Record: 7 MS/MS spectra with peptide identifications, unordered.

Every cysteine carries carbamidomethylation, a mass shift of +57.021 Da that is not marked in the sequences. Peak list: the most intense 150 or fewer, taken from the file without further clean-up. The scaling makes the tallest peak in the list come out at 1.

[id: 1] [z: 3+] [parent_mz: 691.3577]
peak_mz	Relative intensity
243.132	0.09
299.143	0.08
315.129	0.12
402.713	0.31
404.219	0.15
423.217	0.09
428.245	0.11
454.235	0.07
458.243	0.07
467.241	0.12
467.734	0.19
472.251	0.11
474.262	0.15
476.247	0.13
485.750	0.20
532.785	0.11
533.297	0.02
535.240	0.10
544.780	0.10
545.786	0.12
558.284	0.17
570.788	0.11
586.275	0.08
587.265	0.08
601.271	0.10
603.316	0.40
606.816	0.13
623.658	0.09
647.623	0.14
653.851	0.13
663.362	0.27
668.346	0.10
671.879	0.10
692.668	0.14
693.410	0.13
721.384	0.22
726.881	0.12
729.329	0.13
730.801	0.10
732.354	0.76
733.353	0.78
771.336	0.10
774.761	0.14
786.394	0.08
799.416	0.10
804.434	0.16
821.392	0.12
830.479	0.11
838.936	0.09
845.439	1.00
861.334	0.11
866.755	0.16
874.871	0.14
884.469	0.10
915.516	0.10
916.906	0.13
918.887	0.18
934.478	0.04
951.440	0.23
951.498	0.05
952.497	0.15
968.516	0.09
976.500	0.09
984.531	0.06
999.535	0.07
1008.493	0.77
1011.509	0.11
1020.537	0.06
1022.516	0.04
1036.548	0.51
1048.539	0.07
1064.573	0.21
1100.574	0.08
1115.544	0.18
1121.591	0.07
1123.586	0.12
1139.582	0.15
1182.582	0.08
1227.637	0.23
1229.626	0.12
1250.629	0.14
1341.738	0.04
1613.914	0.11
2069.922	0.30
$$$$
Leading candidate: KHVDIQTELYLEEIADR
Confidence: 90%
Chemical formula: C91H146N24O31
Monoisotopic mass: 2071.0586 Da
Cleavages seen: 7 of 16
Fragment ions: 845.439: y7, 1008.493: y8, 732.354: y6, 603.316: y5, 1227.637: b10, 1064.573: b9, 467.734: b8-NH3²⁺, 804.434: b7-H2O, 474.262: y4, 1250.629: y10, 476.247: b8²⁺, 726.881: b12-NH3²⁺, 467.241: b8-H2O²⁺, 532.785: b9²⁺, 535.240: YLEE internal, 423.217: y7²⁺, 586.275: y5-NH3, 1121.591: y9, 951.498: b8, 934.478: b8-NH3

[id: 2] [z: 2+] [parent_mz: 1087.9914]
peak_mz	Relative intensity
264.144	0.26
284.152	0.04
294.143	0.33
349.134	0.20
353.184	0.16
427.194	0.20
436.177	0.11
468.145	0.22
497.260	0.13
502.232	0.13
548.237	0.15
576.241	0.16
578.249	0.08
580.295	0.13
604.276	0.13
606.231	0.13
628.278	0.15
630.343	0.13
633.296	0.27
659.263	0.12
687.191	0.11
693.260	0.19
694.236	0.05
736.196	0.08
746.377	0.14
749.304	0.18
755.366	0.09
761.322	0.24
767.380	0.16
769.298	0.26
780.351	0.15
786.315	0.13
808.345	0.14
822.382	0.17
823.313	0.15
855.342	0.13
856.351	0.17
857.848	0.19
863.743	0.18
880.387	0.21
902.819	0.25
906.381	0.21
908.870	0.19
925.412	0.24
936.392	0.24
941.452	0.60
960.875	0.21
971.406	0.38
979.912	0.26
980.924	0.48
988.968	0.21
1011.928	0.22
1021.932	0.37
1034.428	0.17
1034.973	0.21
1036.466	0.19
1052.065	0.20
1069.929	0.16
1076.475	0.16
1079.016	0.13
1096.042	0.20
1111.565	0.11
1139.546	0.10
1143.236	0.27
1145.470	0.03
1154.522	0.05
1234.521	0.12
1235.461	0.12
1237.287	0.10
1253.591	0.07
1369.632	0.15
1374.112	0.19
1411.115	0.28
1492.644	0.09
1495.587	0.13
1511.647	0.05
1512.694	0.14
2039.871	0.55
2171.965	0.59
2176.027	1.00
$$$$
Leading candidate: TLNPGHFSSPTNNCTENSVV
Confidence: 90%
Chemical formula: C90H139N27O34S
Monoisotopic mass: 2173.9698 Da
Cleavages seen: 8 of 19
Fragment ions: 941.452: b9, 2039.871: b19-H2O, 980.924: y18²⁺, 971.406: b18-NH3²⁺, 979.912: b18²⁺, 936.392: b17²⁺, 767.380: b7, 808.345: y7, 1234.521: y11, 1139.546: b11, 1253.591: b12

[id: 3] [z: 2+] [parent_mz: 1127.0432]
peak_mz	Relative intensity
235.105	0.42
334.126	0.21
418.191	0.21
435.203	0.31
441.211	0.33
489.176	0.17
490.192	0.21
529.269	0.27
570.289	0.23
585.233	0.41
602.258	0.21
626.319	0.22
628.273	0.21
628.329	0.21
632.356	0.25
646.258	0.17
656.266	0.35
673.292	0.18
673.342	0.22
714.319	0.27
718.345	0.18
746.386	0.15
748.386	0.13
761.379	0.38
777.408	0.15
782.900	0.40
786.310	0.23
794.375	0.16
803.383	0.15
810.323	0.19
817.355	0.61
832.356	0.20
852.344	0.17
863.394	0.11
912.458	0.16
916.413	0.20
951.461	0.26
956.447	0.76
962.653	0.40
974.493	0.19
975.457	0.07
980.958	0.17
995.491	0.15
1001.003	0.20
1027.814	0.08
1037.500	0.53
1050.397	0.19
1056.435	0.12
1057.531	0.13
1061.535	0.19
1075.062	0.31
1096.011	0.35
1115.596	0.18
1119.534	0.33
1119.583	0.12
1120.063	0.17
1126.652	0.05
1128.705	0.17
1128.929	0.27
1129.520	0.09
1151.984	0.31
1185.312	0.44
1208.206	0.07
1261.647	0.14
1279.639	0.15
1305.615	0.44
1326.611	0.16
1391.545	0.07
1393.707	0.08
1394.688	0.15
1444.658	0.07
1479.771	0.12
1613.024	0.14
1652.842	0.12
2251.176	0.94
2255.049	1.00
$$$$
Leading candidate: NQMDIATSLLEYGADANAVTR
Confidence: 90%
Chemical formula: C94H153N27O35S
Monoisotopic mass: 2252.0743 Da
Cleavages seen: 7 of 20
Fragment ions: 956.447: b9-H2O, 1037.500: y10, 585.233: b5-NH3, 656.266: b6-NH3, 602.258: b5, 673.292: b6, 489.176: b4, 746.386: y7, 1279.639: y12, 1479.771: y14

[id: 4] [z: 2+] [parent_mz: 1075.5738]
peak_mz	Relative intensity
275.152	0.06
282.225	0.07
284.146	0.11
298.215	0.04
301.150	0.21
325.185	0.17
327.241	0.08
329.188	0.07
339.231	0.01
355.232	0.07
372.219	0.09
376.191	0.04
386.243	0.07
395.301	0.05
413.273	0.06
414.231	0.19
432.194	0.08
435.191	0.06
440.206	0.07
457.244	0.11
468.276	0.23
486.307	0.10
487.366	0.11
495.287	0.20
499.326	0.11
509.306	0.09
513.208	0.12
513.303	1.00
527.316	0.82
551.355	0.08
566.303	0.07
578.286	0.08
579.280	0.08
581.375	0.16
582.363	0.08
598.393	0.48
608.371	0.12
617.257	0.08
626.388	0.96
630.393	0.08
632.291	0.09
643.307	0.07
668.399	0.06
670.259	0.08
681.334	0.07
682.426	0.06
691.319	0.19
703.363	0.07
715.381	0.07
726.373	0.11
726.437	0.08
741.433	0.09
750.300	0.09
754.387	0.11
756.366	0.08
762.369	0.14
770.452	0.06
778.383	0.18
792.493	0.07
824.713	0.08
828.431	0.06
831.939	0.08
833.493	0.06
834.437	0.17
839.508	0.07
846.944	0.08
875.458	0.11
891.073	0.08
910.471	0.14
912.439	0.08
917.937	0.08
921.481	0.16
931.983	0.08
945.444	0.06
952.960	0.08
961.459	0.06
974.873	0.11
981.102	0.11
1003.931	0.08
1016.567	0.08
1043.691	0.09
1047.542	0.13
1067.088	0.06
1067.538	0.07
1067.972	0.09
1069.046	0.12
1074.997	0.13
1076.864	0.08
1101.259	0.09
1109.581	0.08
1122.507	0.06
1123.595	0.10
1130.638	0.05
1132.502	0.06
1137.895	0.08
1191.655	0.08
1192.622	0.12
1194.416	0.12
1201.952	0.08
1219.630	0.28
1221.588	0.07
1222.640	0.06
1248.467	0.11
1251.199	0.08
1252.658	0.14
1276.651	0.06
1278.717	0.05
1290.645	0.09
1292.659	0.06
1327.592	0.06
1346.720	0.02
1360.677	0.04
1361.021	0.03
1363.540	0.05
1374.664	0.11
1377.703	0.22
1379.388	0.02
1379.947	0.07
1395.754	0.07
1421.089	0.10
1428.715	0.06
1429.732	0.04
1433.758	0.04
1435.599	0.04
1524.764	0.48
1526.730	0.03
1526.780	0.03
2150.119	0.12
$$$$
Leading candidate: VTGAALIPPPGETALASLGQASE
Confidence: 90%
Chemical formula: C94H156N24O33
Monoisotopic mass: 2149.1267 Da
Cleavages seen: 7 of 22
Fragment ions: 513.303: b6, 626.388: b7, 598.393: a7, 1524.764: y16, 301.150: TGAA internal, 495.287: b6-H2O, 691.319: y7, 762.369: y8, 1047.542: y11, 608.371: b7-H2O, 875.458: y9, 579.280: PPPGET internal, 329.188: b4, 298.215: ALI internal

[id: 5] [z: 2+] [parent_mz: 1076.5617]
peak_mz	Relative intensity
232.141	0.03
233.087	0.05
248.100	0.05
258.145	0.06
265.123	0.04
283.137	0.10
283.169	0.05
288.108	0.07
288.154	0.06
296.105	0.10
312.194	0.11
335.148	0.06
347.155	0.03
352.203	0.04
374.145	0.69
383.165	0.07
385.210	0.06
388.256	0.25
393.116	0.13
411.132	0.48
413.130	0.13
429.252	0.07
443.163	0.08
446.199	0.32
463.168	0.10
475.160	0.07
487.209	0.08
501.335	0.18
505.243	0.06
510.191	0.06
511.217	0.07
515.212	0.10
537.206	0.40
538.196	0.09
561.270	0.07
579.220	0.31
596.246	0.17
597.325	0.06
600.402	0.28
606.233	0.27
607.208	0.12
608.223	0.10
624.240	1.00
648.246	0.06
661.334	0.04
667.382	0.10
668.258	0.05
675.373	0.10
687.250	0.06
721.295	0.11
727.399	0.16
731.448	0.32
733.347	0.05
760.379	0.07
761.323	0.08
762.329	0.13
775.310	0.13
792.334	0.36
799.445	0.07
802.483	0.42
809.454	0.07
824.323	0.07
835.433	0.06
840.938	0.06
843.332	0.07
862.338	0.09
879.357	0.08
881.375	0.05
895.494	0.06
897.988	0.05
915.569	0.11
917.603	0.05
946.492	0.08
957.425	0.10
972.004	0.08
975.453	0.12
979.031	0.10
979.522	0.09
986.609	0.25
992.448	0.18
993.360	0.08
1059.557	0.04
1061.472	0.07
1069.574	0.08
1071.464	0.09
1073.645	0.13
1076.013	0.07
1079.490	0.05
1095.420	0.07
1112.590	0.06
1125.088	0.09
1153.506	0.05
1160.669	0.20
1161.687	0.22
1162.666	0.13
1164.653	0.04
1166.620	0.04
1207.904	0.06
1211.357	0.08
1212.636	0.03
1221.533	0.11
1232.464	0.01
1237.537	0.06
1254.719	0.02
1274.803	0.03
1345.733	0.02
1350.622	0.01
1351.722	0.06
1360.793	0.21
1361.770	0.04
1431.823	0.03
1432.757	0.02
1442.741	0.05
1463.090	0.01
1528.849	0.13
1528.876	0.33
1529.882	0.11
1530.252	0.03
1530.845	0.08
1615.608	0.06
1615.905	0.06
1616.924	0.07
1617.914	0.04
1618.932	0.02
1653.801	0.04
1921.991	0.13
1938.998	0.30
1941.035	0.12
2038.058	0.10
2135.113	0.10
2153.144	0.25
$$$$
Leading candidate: NVCYSPASISSALAMVLLGAK
Confidence: 99%
Chemical formula: C94H158N24O29S2
Monoisotopic mass: 2151.1068 Da
Cleavages seen: 17 of 20
Fragment ions: 624.240: b5, 374.145: b3, 411.132: CYS internal, 802.483: y8, 537.206: b4, 792.334: b7, 1528.876: y16, 731.448: y7, 1938.998: y19, 600.402: y6, 606.233: b5-H2O, 388.256: y4, 986.609: y10, 1360.793: y14, 1160.669: y12, 992.448: b9, 501.335: y5, 596.246: a5, 1073.645: y11, 1921.991: y19-NH3, 775.310: b7-NH3, 607.208: b5-NH3, 721.295: b6, 1529.882: y16 isotope, 915.569: y9, 2038.058: y20, 862.338: b8-NH3, 879.357: b8, 1061.472: b10-H2O, 799.445: y17-H2O²⁺, 1615.905: y17, 1237.537: b12, 258.145: y3-NH3, 288.154: SIS internal, 1079.490: b10, 1431.823: y15, 1350.622: b13

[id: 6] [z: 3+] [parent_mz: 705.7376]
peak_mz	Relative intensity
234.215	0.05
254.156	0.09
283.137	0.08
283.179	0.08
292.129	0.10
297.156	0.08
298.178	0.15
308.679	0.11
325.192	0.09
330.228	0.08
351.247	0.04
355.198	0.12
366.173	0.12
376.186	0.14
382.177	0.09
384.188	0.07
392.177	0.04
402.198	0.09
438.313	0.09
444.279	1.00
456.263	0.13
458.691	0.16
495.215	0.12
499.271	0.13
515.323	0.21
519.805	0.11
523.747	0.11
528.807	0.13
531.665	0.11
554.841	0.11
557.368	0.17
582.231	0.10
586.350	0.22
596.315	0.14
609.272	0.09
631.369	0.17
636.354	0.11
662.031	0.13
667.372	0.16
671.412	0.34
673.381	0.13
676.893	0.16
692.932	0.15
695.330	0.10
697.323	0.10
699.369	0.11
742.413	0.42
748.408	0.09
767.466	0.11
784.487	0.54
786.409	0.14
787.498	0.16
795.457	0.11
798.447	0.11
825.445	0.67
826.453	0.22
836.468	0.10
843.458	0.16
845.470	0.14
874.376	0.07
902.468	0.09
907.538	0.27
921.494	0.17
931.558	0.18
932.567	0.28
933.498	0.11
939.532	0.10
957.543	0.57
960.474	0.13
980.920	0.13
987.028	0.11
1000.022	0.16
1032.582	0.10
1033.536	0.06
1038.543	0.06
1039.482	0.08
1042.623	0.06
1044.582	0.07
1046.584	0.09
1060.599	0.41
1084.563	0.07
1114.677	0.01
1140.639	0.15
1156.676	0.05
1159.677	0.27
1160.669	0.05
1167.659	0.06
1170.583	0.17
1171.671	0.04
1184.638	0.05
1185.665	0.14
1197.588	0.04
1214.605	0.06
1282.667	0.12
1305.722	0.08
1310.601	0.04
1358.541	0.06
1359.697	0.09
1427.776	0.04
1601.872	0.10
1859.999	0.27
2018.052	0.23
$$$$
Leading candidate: KALETAQTIVEFLNLPISK
Confidence: 99%
Chemical formula: C97H163N23O29
Monoisotopic mass: 2114.1987 Da
Cleavages seen: 9 of 18
Fragment ions: 444.279: y4, 825.445: b8-H2O, 784.487: y7, 742.413: b7, 1060.599: y9, 671.412: y6, 1159.677: y10, 826.453: b8-H2O isotope, 931.558: y8, 557.368: y5, 843.458: b8, 298.178: PIS internal, 376.186: VEF internal, 519.805: b10-NH3²⁺, 767.466: y7-NH3, 939.532: b9-NH3, 836.468: b15²⁺, 402.198: TAQT internal, 1184.638: b11, 1427.776: b13-NH3

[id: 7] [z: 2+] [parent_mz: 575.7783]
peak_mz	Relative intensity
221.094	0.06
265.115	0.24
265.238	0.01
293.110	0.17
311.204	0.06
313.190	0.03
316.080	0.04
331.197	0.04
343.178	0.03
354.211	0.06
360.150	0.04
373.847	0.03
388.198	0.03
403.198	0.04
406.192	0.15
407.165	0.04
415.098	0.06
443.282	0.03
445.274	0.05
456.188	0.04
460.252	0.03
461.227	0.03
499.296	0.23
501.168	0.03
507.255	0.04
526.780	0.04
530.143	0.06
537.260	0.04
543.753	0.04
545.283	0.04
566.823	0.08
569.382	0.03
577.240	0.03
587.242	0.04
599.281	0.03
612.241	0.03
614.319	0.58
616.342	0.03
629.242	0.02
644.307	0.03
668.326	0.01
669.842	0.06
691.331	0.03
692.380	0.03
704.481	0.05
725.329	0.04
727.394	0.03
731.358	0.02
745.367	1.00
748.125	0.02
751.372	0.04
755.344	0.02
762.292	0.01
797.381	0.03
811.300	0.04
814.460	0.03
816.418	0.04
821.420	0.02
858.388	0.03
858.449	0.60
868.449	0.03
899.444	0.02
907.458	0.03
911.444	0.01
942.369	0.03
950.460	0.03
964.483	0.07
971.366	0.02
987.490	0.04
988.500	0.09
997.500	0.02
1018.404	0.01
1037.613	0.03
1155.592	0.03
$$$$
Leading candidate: YEIMDGAPVR
Confidence: 99%
Chemical formula: C50H79N13O16S
Monoisotopic mass: 1149.5488 Da
Cleavages seen: 5 of 9
Fragment ions: 745.367: y7, 858.449: y8, 614.319: y6, 265.115: a2, 499.296: y5, 293.110: b2, 406.192: b3, 354.211: y3-NH3, 987.490: y9

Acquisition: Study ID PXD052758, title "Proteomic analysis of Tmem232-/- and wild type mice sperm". The sample is from Mus musculus. The study asks how loss of the transmembrane protein TMEM232 causes immotile, malformed sperm and male infertility in mice. Sperm from caudal epididymides of three Tmem232 knockout and three wild-type adult mice were compared by TMT-labelled quantitative proteomics. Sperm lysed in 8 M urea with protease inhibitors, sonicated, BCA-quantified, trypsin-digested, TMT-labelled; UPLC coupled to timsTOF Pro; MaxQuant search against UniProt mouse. Proteolytic enzyme: trypsin. For these measurements the instrument was timsTOF Pro. Processing: isotope clusters collapsed and converted to charge 1; other peaks left as measured.